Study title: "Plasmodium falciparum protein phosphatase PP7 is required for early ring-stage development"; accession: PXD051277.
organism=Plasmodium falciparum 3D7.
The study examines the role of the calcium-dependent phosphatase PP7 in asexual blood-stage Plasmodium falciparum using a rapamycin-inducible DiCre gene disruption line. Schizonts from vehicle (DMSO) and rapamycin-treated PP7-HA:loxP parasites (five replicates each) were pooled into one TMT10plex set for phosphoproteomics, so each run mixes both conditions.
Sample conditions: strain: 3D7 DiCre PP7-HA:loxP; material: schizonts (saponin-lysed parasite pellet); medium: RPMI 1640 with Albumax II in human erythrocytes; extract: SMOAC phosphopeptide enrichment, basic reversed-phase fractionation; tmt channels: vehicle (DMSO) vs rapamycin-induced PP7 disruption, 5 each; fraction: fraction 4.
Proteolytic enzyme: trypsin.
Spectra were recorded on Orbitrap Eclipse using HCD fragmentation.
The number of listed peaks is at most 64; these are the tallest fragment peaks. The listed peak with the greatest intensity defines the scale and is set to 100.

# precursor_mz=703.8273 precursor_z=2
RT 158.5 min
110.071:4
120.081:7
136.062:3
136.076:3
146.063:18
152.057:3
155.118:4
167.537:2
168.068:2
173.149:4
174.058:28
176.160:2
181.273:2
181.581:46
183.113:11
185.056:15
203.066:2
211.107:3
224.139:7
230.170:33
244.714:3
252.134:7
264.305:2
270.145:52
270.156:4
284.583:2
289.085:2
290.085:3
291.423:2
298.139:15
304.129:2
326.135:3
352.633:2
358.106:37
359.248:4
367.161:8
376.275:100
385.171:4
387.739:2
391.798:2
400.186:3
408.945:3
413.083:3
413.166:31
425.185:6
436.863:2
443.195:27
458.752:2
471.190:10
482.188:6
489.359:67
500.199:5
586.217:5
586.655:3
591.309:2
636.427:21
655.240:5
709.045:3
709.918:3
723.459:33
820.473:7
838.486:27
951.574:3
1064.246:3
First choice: (+42.01)-MDS(+79.97)LDSFIK(+229.16)
Certainty: very high
Modifications: acetylation on the N-terminus, phosphorylation on S3 and a TMT 6/10/11-plex tag on K9
Chemical formula: C56[13C]4H97N11[15N]O22PS
Calculated mass: 1405.6403 Da
Precursor mass error: -0.2 ppm
Bond coverage: 8 of 8
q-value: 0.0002
Protein's organism: Plasmodium falciparum
Order not shown by the fragments: none
Fragment assignments:
376.28 → y1 +K(+229.16)
489.36 → y2 +I
636.43 → y3 +F
723.46 → y4 +S
838.49 → y5 +D
951.57 → y6 +L
174.06 → b1 +(+42.01)-M
289.09 → b2 +D
359.25 → y1-NH3
820.47 → y5-H2O
358.11 → b3-H3PO4
471.19 → b4-H3PO4
586.22 → b5-H3PO4
146.06 → a1
185.06 → int(DS-H2O)
203.07 → int(DS)
120.08 → F immonium
230.17 → cleaved tag